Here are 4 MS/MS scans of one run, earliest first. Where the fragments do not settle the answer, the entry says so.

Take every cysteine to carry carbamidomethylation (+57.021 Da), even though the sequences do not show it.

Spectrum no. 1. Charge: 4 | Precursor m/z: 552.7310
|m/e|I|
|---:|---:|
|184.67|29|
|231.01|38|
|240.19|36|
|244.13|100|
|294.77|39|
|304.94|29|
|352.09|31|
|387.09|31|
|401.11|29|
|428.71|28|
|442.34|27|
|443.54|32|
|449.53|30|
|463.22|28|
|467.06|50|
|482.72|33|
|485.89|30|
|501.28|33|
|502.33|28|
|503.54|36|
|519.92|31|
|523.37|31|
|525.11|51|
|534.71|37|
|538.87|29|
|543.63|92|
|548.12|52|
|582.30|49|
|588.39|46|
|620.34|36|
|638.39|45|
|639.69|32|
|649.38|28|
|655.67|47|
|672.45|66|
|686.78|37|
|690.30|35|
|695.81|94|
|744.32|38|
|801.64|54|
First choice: TDGEGEDPECLGEGKM[Oxidation]ENPK
Chance of being right: 90%
Chemical formula: C87H138N24O39S2
Organism: Homo sapiens
Precursor neutral mass: 2206.895 Da
Peak assignments: 244.13: y2, 639.69: y11++, 442.34: b5-H2O

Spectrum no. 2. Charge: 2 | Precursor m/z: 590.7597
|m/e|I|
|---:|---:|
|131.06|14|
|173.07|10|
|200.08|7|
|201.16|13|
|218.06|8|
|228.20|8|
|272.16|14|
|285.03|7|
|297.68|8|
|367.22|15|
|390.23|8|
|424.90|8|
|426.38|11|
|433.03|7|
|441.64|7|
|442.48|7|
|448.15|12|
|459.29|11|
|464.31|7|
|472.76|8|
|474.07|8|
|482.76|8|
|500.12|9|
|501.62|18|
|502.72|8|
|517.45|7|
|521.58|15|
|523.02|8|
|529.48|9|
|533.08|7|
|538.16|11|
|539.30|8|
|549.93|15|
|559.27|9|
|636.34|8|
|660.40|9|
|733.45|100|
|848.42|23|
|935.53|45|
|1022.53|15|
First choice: EEM[Oxidation]VLDDSAR
Chance of being right: 65%
Precursor neutral mass: 1179.505 Da
Peak assignments: 448.15: y4, 733.45: b6, 848.42: b7, 935.53: b8, 228.20: y2-H2O, 517.45: y9-H2O++

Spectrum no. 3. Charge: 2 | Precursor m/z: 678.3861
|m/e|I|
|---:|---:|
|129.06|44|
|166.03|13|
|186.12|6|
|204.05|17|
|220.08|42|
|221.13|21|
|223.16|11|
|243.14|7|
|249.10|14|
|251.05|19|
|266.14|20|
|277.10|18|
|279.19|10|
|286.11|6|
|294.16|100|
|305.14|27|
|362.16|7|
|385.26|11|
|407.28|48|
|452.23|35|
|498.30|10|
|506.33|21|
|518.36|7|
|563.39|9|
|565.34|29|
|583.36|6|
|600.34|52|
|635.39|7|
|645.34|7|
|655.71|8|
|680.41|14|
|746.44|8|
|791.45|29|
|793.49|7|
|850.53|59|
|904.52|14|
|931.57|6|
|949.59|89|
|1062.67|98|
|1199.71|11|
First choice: KEIFSKDTLFK
Chance of being right: 20%
Other candidates: QLEEALKHLFK (confidence 15%)
Precursor neutral mass: 1354.758 Da
Peak assignments (best match): 294.16: y2, 407.28: y3, 518.36: b4, 949.59: b8, 1062.67: b9, 129.06: y1-H2O, 277.10: y2-NH3, 931.57: b8-H2O

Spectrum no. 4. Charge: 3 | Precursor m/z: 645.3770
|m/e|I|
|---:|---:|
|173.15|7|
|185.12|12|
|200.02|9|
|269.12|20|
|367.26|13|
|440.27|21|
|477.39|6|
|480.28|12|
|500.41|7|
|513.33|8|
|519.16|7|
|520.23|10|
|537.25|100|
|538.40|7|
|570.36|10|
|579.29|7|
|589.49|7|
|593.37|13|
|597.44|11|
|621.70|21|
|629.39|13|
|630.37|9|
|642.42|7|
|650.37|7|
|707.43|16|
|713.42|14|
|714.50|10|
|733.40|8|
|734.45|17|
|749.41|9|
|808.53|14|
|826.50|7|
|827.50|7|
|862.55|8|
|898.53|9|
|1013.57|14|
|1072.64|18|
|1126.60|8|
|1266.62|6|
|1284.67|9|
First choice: ILKDYTKPLEHPPVKR
Chance of being right: 90%
Chemical formula: C90H148N24O23
Organism: Homo sapiens
Precursor neutral mass: 1933.109 Da
Peak assignments: 733.40: y6, 367.26: y6++, 570.36: y14+++, 734.45: b6, 480.28: b8++, 642.42: y11-H2O++, 537.25: y9++ or b9++, 862.55: y7 or b7, 1072.64: y9 or b9

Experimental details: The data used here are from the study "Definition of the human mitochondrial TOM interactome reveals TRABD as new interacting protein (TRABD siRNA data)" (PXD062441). Biological source: Homo sapiens. The study maps the human mitochondrial TOM complex interactome and identifies TRABD as a new interactor. In this dataset, HEK293 cells were treated with TRABD siRNA or non-targeting siRNA, SILAC labelled, and lysates were mixed to measure the effect of TRABD knockdown on the cellular proteome, in four biological replicates with a label switch. Sample conditions: strain: HEK293 Flp-In T-REx; material: whole cell lysate; medium: SILAC DMEM high glucose with 10% dialyzed FBS; time: 72 h after siRNA transfection; silac mix: TRABD siRNA versus non-targeting siRNA. Digest: trypsin. Note that the data were acquired on Orbitrap Ascend with HCD fragmentation. The fragment scans are low resolution (about ±0.5 m/z).